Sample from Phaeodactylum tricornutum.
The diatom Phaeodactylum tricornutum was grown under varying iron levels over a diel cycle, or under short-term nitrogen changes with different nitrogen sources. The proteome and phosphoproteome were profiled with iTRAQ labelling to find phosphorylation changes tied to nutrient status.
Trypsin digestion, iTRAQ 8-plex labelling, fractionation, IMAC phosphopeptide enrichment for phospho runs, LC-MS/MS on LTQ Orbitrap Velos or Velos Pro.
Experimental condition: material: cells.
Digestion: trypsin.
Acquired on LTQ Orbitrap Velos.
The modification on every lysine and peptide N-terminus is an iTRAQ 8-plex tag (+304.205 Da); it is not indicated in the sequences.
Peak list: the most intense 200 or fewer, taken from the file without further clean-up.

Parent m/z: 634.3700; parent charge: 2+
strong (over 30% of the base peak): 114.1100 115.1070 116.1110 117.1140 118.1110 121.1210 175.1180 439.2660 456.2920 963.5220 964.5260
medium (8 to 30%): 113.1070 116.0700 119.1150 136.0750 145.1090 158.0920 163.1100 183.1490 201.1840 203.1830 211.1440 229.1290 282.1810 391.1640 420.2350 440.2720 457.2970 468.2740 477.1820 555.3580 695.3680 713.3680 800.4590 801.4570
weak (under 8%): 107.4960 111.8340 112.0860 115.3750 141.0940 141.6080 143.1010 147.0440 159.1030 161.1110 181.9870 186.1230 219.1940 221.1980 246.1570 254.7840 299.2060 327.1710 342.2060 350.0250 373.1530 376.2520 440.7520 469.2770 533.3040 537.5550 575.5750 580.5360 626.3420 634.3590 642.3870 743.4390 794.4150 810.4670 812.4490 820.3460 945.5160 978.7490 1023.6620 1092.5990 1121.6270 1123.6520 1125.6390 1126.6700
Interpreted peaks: 175.1180 [y(1)+ +R], 246.1570 [y(2)+ +A], 456.2920 [y(4)+ +PL], 555.3580 [y(5)+ +V], 642.3870 [y(6)+ +S], 743.4390 [y(7)+ +T], 800.4590 [y(8)+ +G], 468.2740 [b(1)+ +Y], 626.3420 [b(3)+ +GT], 713.3680 [b(4)+ +S], 812.4490 [b(5)+ +V], 158.0920 [y(1)-NH3+], 229.1290 [y(2)-NH3+], 439.2660 [y(4)-NH3+], 695.3680 [b(4)-H2O+], 183.1490 [PL-CO internal], 211.1440 [PL internal], 282.1810 [PLA internal], 112.0860 [immonium R-NH3], 136.0750 [immonium Y], 113.1070 [tag reporter], 114.1100 [tag reporter], 115.1070 [tag reporter], 116.1110 [tag reporter], 117.1140 [tag reporter], 118.1110 [tag reporter], 119.1150 [tag reporter], 121.1210 [tag reporter], 440.2720 [y(4)-NH3+ isotope], 457.2970 [y(4)+ isotope], 469.2770 [b(1)+ isotope], 801.4570 [y(8)+ isotope]
Likeliest peptide: YGTSVPLAR
Probability correct: 0.99
Modified residues: only the fixed ones; Precursor mass error: +1.2 ppm; From protein: Nitrate reductase (Q5EZ46); Protein's organism: Phaeodactylum tricornutum; Order not fixed by the main ion series: P6-L7